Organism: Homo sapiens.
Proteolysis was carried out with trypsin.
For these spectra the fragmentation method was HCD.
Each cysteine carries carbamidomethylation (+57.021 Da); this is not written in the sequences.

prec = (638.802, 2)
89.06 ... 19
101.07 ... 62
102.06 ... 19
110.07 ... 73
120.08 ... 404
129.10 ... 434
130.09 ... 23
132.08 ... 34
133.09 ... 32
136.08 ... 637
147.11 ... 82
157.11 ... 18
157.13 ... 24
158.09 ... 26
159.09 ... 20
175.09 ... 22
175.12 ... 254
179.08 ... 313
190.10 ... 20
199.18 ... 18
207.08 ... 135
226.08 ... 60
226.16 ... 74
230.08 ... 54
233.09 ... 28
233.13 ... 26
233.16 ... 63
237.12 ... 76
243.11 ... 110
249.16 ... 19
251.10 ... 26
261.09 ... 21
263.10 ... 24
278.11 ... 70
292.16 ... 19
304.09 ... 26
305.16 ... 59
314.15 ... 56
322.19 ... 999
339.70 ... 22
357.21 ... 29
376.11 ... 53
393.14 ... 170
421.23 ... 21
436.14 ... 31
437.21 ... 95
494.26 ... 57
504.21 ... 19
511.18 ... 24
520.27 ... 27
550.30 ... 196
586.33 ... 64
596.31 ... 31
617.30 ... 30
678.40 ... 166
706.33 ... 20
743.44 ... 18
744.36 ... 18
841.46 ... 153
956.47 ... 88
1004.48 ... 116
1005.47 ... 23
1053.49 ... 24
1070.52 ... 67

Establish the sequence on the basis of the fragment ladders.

The precursor appears at m/z 638.802 with charge 2+; its neutral mass is 1275.589 Da.

The y series goes from the C-terminus, and its starting value is water plus a proton (19.018):
y1 175.12: +156.10 = R
y2 322.19: +147.07 = F
y3 437.21: +115.02 = D
y4 550.30: +113.09 = L/I
y5 678.40: +128.10 = K
y6 841.46: +163.06 = Y
y7 956.47: +115.01 = D
y8 1070.52: +114.05 = N
Gap from the last y ion to MH+: 206.08 = Y with the terminal +43.01

Take a proton (1.007) as the start and read the b series from the N-terminus:
b1 207.08: +206.07 = Y with the terminal +43.01
b3 436.14: +229.06 = a mass that would fit D + N

So the match is (carb)-YNDYKLDFR, and its mass works out to 1275.588 Da. These steps cannot tell L from I.

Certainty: confident
Interpreted peaks: y1 (175.12); y2 (322.19); y3 (437.21); y4 (550.30); y5 (678.40); y5++ (339.70); y6 (841.46); y6++ (421.23); y7 (956.47); y8 (1070.52); b1 (207.08); b3 (436.14); y1-H2O (157.11); y1-NH3 (158.09); y2-NH3 (305.16); y8-NH3 (1053.49); b2-NH3 (304.09); a1 (179.08); ND internal (230.08); DF internal (263.10); YK internal (292.16); KLD internal (357.21); NDY internal (393.14); DYKL internal (520.27); imm F (120.08); imm Y (136.08)